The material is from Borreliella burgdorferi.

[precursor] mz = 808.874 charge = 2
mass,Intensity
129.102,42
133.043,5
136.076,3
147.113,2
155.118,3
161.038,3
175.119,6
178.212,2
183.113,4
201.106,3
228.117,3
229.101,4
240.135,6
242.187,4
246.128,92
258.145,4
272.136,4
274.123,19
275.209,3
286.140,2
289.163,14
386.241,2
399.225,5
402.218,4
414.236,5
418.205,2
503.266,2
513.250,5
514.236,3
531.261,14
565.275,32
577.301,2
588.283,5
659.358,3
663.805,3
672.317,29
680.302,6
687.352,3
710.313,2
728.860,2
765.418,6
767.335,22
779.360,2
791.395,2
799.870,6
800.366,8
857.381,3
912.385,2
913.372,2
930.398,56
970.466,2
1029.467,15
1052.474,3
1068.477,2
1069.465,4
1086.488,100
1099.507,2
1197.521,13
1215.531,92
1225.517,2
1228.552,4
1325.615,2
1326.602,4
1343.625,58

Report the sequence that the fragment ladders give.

For precursor m/z 808.874 and charge 2+: neutral mass 1615.733 Da.

y series, read from the C-terminus, starting from water plus a proton (19.018):
y1 175.119: +156.101 = R
y2 289.163: +114.044 = N
y3 418.205: +129.042 = E
y4 565.275: +147.070 = F
y5 680.302: +115.027 = D
y6 767.335: +87.033 = S
y7 930.398: +163.063 = Y
y8 1029.467: +99.069 = V
y9 1086.488: +57.021 = G
y10 1215.531: +129.043 = E
y11 1343.625: +128.094 = K
Gap between the last y ion and the whole peptide (MH+): 273.12 = a gap (could be C(+57.02) + L/I, or S + W, in either order)

The b series goes from the N-terminus, and its starting value is a proton (1.007):
b2 274.123: +273.116 = a gap (could be C(+57.02) + L/I, or S + W, in either order)
b3 402.218: +128.095 = K
b4 531.261: +129.043 = E
b5 588.283: +57.022 = G
b6 687.352: +99.069 = V
b 1052.474: +365.122 = residues not identified by this step

From these steps alone: {273.116}KEGVYSDFENR.

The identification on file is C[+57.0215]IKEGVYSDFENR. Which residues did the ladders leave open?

Gap 273.116 -> C[+57.0215]I (273.115)
Whole peptide: calculated 1615.730 Da, measured 1615.733.

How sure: 99%
Fragment matches: {"133.043": "a1", "136.076": "imm. Y", "175.119": "y1", "240.135": "int(KE-H2O)", "242.187": "int(IK)", "246.128": "a2", "258.145": "int(KE)", "272.136": "y2-NH3", "274.123": "b2", "286.140": "int(EGV)", "289.163": "y2", "402.218": "b3", "414.236": "int(KEGV)", "418.205": "y3", "503.266": "a4", "513.250": "b4-H2O", "514.236": "b4-NH3", "531.261": "b4", "565.275": "y4", "588.283": "b5", "659.358": "a6", "663.805": "y11-NH3++", "672.317": "y11++", "680.302": "y5", "687.352": "b6", "728.860": "y12++", "767.335": "y6", "799.870": "p-H2O++", "800.366": "p-NH3++", "912.385": "y7-H2O", "913.372": "y7-NH3", "930.398": "y7", "1029.467": "y8", "1052.474": "b9", "1068.477": "y9-H2O", "1069.465": "y9-NH3", "1086.488": "y9", "1197.521": "y10-H2O", "1215.531": "y10", "1325.615": "y11-H2O", "1326.602": "y11-NH3", "1343.625": "y11"}